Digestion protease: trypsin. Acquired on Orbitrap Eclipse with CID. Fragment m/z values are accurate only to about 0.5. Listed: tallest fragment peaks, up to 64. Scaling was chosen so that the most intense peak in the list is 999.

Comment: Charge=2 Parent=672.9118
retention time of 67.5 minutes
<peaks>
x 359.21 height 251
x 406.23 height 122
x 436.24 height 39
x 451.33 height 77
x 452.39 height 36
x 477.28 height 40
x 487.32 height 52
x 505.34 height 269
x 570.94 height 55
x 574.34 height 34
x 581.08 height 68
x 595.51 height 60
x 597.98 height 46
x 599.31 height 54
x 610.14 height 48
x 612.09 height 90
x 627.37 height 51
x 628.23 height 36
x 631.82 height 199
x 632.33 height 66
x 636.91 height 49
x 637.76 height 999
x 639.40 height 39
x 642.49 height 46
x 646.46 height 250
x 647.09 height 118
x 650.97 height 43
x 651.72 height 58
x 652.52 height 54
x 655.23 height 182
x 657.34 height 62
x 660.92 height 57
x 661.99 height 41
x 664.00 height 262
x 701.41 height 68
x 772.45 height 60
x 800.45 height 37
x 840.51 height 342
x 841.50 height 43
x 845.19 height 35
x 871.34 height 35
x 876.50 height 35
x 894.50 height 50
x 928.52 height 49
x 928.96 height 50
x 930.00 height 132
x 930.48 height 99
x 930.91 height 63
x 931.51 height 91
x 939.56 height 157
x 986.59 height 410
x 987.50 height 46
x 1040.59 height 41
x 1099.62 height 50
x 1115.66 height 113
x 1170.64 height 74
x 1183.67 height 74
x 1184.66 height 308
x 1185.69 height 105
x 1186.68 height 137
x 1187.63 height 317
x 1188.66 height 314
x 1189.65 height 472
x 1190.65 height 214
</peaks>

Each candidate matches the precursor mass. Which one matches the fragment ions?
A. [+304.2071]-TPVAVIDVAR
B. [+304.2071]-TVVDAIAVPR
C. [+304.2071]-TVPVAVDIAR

Choose C, [+304.2071]-TVPVAVDIAR. b and y ion matches: 5 for A, 5 for B and 11 for C.

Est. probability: 0.99
Peak labels:
986.59 b7
840.51 y8
505.34 b2
664.00 p-H2O++
359.21 y3
939.56 y9
406.23 b1
1170.64 b9
701.41 b4
772.45 b5
487.32 b2-H2O
627.37 y6-NH3
1099.62 b8
987.50 b7 iso1
841.50 y8 iso1
477.28 a2
574.34 a3